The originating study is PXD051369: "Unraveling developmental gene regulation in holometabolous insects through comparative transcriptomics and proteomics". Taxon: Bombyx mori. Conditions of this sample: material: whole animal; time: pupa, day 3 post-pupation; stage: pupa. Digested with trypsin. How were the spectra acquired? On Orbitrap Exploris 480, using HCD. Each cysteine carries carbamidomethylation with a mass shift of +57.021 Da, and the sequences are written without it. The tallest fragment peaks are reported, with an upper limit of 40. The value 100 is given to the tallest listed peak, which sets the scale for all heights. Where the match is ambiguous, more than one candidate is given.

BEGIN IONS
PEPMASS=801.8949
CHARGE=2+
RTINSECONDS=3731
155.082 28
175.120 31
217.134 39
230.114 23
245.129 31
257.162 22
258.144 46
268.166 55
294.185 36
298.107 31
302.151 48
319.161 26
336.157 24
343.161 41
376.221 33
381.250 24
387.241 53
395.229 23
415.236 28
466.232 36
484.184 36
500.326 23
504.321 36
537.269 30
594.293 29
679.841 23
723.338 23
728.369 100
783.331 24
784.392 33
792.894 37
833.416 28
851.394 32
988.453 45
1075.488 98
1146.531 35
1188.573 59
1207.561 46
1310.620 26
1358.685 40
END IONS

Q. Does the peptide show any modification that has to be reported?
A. No.

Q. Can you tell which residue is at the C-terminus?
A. Lysine, i.e. K.

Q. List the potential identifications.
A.
#1 FPGLLSHQESMTQK	0.90

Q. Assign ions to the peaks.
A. 155.082 PG internal, 217.134 a2, 230.114 TQ internal, 245.129 b2, 257.162 y2-H2O, 258.144 y2-NH3, 268.166 PGL internal, 302.151 b3, 376.221 y3, 381.250 PGLL internal, 387.241 a4, 415.236 b4, 594.293 y5, 679.841 y12++, 723.338 y6, 728.369 y13++, 792.894 precursor-H2O++, 851.394 y7, 988.453 y8, 1075.488 y9, 1188.573 y10, 1310.620 b12-H2O, 1358.685 y12